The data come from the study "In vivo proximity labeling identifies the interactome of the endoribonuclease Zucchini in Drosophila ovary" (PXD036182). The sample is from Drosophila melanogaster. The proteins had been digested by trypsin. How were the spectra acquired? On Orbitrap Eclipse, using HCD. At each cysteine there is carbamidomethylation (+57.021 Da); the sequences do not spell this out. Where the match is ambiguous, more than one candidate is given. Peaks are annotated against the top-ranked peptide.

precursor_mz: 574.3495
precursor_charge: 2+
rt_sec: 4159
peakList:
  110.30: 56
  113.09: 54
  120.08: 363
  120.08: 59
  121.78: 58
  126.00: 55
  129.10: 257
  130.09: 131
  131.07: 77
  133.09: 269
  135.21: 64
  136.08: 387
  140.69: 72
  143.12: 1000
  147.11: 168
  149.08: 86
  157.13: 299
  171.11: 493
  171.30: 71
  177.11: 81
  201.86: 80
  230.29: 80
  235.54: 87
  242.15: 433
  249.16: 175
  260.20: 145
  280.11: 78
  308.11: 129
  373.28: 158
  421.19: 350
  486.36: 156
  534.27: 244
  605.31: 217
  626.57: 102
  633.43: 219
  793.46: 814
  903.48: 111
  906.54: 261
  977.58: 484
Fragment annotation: 120.08 is immonium F, 129.10 is y1-H2O, 130.09 is y1-NH3, 143.12 is a2, 147.11 is y1, 171.11 is b2, 242.15 is b3, 260.20 is y2, 280.11 is internal CF-CO, 308.11 is internal CF, 373.28 is y3, 421.19 is internal ICF, 486.36 is y4, 534.27 is internal ICFL, 633.43 is y5, 793.46 is y6, 906.54 is y7, 977.58 is y8
Match: GIAICFLILK
Confidence: confident
Molecular formula: C55H94N12O12S
Error: +0.8 ppm
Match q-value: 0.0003
Species: Drosophila melanogaster